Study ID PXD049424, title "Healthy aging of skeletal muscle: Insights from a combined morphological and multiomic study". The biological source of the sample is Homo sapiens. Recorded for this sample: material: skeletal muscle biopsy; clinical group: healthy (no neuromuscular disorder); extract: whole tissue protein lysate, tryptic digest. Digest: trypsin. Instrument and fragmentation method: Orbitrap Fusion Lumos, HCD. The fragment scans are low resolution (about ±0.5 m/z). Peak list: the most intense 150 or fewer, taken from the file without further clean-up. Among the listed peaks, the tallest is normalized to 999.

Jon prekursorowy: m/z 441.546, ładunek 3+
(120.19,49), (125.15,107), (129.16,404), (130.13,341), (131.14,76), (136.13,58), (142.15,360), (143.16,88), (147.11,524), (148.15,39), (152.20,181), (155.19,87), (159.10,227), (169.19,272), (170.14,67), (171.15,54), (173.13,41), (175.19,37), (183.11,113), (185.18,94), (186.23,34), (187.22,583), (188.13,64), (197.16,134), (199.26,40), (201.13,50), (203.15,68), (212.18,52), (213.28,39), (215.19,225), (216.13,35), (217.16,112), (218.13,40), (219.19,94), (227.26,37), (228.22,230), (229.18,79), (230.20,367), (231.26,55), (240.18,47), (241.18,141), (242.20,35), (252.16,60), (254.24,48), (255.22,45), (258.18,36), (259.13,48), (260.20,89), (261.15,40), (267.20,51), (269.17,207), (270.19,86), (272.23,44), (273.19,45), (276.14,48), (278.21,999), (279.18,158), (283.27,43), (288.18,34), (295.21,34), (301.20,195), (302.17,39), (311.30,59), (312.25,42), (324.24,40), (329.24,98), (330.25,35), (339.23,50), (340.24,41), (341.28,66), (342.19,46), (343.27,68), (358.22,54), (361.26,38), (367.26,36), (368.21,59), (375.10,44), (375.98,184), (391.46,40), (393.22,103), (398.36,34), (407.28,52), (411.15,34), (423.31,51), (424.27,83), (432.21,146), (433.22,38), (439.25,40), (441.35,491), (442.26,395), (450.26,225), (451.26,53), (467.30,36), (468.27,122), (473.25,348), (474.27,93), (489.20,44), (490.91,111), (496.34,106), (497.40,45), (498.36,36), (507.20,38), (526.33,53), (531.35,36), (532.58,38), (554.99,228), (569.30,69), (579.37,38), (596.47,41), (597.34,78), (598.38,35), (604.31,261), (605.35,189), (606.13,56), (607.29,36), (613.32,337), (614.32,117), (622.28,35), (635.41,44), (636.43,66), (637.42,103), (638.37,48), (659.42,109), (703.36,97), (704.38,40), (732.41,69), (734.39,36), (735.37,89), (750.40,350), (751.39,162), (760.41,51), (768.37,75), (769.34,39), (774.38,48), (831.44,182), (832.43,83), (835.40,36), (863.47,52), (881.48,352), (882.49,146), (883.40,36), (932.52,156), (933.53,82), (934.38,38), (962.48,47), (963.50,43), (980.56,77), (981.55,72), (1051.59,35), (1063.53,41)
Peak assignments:
m/z 147.11: y1
m/z 260.20: y2
m/z 230.20: y4(2+)
m/z 473.25: y9(2+)
m/z 554.99: y10(2+)
m/z 215.19: b2
m/z 735.37: b7
m/z 1063.53: b10
m/z 129.16: y1-H2O
m/z 197.16: b2-H2O
m/z 187.22: a2
m/z 604.31: y11(2+) or b5-NH3
m/z 136.13: imm. Y
Candidate: DVYDQGGEQAIK [95%]
Molecular formula: C56H87N15O22 | Theoretical neutral mass: 1321.6150 Da | From protein: DnaJ homolog subfamily A member 4 (DNAJA4, Q8WW22) | Location: 62-73 | Taxon: Homo sapiens | Neutral mass: 1321.616 Da